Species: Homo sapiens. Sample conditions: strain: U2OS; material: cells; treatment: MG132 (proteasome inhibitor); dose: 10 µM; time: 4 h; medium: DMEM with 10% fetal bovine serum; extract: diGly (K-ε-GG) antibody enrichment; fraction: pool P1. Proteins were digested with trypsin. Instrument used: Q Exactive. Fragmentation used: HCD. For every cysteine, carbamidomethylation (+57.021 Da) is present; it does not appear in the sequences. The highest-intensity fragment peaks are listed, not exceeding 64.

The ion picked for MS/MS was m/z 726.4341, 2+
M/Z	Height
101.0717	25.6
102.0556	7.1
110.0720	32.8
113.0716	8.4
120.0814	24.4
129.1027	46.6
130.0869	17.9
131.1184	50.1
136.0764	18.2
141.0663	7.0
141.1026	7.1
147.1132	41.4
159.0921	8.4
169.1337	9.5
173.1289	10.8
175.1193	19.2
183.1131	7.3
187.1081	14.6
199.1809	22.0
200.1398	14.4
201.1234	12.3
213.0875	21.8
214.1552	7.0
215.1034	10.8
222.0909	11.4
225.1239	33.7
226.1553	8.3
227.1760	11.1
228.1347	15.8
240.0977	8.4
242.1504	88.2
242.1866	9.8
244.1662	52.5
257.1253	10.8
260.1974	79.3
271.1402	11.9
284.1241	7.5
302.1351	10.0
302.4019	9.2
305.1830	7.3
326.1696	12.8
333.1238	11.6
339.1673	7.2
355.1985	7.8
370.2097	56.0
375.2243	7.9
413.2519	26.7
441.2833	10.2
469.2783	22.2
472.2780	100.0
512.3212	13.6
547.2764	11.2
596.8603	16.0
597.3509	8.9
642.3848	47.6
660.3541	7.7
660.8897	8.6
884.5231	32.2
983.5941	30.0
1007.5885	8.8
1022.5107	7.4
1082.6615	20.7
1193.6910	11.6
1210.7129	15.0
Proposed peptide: LQQVVK(+114.04)GLPDLK (almost certain, 99%)
Precursor error: +2.0 ppm | Matched intensity: 64% | Organism: Homo sapiens | Order not fixed by the main ion series: L1-Q2, G7-L8
Fragment ions: 101.0717 is imm Q; 129.1027 is y1-H2O; 130.0869 is y1-NH3; 147.1132 is y1; 200.1398 is int QV-CO; 213.0875 is int PD; 214.1552 is a2; 225.1239 is b2-NH3; 228.1347 is int QV; 242.1504 is b2; 242.1866 is y2-H2O; 257.1253 is int QQ; 260.1974 is y2; 326.1696 is int LPD; 370.2097 is b3; 375.2243 is y3; 413.2519 is int K(+114.04)GL; 441.2833 is a4; 469.2783 is b4; 472.2780 is y4; 512.3212 is int VK(+114.04)GL; 596.8603 is y10-H2O(2+); 597.3509 is y10-NH3(2+); 642.3848 is y6; 660.8897 is y11-H2O(2+); 884.5231 is y7; 983.5941 is y8; 1082.6615 is y9; 1193.6910 is y10-NH3; 1210.7129 is y10